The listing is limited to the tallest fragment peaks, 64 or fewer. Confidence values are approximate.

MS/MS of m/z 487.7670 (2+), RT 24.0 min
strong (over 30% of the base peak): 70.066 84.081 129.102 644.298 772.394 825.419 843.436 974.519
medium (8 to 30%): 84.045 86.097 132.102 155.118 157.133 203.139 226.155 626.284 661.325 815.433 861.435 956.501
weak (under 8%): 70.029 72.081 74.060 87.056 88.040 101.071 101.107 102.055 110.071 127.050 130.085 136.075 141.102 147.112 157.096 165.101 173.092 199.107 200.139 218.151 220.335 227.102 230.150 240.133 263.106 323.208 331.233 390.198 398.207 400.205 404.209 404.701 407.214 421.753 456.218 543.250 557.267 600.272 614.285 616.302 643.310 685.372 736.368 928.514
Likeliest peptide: SPRDSTKAI, almost certain, 99%
Modified residues: none
Calculated monoisotopic mass: 973.5193 Da
Mass error: +0.2 ppm
Explained intensity: 64%
Backbone bonds with an ion: 5 of 8
Measured neutral mass: 973.519 Da
Peak labels:
70.066 → imm P
74.060 → imm T
84.081 → imm K-NH3
86.097 → imm L/I
88.040 → imm D
101.107 → imm K
132.102 → y1+
157.096 → a2+
200.139 → int(KA)
203.139 → y2+
230.150 → int(TK)
331.233 → y3+
456.218 → b4+
543.250 → b5+
557.267 → int(PRDST)
616.302 → a6+
626.284 → b6-H2O+
644.298 → b6+
772.394 → b7+
815.433 → a8+
825.419 → b8-H2O+
843.436 → b8+
974.519 → precursor+

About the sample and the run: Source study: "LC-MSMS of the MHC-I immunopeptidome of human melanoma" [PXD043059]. Sample organism: Homo sapiens. The experiment did not involve protease digestion of the sample. The experiment used orbitrap as its mass spectrometer.